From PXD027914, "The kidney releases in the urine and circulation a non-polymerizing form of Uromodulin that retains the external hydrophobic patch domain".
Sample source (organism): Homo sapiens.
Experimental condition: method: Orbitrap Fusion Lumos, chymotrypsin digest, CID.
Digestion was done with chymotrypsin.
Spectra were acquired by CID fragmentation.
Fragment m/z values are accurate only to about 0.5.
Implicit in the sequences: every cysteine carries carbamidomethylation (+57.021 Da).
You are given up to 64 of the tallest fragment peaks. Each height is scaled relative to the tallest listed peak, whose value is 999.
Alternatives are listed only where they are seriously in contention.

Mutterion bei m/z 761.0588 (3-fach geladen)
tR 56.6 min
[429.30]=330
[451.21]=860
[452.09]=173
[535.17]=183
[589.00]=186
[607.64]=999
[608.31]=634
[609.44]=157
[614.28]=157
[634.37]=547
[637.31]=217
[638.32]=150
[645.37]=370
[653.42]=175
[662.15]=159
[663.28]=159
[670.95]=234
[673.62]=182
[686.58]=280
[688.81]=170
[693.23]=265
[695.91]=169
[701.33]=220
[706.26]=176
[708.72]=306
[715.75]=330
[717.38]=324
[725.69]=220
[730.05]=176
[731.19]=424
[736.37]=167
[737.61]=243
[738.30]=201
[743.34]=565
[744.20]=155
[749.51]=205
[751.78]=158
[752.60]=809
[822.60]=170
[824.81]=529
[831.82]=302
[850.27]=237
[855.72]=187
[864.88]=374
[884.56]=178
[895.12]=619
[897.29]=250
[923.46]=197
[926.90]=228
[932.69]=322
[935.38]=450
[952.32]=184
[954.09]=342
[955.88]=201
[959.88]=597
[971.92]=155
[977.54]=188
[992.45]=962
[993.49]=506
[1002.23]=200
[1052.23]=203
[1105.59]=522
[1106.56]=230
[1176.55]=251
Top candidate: GFCKGSVIQKALGGEDVRVTC, fairly high, 90%
Modifications: only the fixed ones; Molecular formula: C96H161N29O31S2; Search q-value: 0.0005; Protein match: Alpha-2-HS-glycoprotein (AHSG, P12763); Protein positions: 228-248; Protein's organism: Bos taurus; Peptide ends: one end was not made by the enzyme
Ions assigned: {"535.17": "y4", "589.00": "b11++ or y11++", "634.37": "y5", "637.31": "b6", "645.37": "b12++", "736.37": "b7", "749.51": "y6", "824.81": "b16++", "895.12": "y17++", "935.38": "y8", "952.32": "b18++", "977.54": "b9", "992.45": "y9", "993.49": "y9 isotope", "1052.23": "b20++", "1105.59": "b10 or y10", "1176.55": "y11 or b11"}